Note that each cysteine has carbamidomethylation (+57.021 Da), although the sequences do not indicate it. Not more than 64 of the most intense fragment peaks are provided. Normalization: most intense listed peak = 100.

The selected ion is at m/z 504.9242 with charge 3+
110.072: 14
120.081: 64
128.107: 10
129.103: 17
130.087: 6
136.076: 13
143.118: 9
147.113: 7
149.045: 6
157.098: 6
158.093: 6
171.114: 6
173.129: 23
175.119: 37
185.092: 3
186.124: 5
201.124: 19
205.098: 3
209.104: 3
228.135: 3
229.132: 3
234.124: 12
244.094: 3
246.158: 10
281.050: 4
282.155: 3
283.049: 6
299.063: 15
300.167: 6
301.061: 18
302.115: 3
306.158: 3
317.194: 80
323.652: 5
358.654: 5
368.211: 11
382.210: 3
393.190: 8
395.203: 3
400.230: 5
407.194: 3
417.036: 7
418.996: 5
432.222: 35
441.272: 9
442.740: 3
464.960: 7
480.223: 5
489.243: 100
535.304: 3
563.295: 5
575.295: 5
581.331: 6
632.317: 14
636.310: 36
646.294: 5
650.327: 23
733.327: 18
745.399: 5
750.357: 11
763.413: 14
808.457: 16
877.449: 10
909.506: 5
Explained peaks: 175.12 = y1 +R; 246.16 = y2 +A; 317.19 = y3 +A; 432.22 = y4 +D; 489.24 = y5 +G; 636.31 = y6 +F; 750.36 = y7 +N; 185.09 = b2 +SP; 393.19 = b4 +AH; 480.22 = b5 +S; 650.33 = b7 +LG; 763.41 = b8 +L; 382.21 = b8^2+; 877.45 = b9 +N; 158.09 = y1-NH3; 229.13 = y2-NH3; 300.17 = y3-NH3; 733.33 = y7-NH3; 575.30 = b6-H2O; 632.32 = b7-H2O; 745.40 = b8-H2O; 157.10 = a2; 228.14 = a3; 143.12 = int LG-CO; 171.11 = int LG; 173.13 = int SL-CO; 201.12 = int SL; 205.10 = int FG; 209.10 = int AH; 244.09 = int GDA; 306.16 = int PAH; 395.20 = int HSLG; 563.30 = int PAHSLG; 110.07 = immonium H; 120.08 = immonium F
Sequence: SPAHSLGLNFGDAAR
Chance of being right: 0.99
PTMs: none
Theoretical neutral mass: 1511.7481 Da
Bonds covered: 11 of 14
Taxon: Homo sapiens
Residues the ladder does not order: S1-P2, A3-H4, L6-G7

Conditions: The biological source of the sample is Homo sapiens. The digest was prepared with trypsin. Fragmentation: HCD.